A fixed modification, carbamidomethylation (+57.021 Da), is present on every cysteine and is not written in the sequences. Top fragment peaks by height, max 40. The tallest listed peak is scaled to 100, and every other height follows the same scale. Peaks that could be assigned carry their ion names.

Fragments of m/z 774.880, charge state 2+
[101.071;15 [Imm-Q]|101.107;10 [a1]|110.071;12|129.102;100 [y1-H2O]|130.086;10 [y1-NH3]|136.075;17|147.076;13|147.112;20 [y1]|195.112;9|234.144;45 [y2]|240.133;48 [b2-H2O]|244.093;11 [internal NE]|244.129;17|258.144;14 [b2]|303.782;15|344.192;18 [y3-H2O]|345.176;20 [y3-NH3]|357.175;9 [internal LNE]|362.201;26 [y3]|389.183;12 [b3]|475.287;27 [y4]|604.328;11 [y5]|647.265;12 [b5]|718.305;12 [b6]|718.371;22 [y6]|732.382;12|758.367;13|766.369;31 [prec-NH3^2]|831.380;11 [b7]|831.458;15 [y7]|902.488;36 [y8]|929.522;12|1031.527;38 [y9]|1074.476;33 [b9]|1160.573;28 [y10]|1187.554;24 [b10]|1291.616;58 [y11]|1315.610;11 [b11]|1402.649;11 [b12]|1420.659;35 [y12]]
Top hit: KEMEEALNELQSK
Probability: 0.99
Modified residues: none | Calculated mass: 1547.7501 Da | Explained intensity: 87% | Observed mass: 1547.745 Da

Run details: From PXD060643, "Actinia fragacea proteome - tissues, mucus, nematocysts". The sample is from Actinia fragacea. Experimental condition: extract: SDT buffer protein extract, trypsin digest. Digestion: trypsin. Recorded with HCD fragmentation (instrument: Q Exactive HF).